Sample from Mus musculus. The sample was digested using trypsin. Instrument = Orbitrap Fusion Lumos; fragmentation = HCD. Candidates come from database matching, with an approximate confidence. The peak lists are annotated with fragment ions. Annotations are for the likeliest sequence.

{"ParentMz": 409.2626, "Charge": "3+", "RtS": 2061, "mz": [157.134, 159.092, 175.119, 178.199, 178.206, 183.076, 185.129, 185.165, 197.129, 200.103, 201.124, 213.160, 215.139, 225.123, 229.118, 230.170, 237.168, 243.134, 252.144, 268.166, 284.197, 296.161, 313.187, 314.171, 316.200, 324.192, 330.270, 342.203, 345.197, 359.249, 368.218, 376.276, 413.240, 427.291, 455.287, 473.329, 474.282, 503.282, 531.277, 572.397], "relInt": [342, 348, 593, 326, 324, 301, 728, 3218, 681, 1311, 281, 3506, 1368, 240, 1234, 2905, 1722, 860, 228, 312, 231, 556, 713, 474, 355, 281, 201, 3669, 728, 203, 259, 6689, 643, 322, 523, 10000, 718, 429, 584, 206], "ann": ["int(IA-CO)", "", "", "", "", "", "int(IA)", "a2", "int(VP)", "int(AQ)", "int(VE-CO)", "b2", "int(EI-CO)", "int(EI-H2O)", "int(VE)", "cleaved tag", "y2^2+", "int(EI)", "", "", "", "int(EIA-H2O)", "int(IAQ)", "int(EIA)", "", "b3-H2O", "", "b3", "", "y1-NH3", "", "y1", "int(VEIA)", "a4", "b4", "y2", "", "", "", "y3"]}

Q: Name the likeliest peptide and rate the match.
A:
* LVEIAQVPK[TMT6plex] (0.99)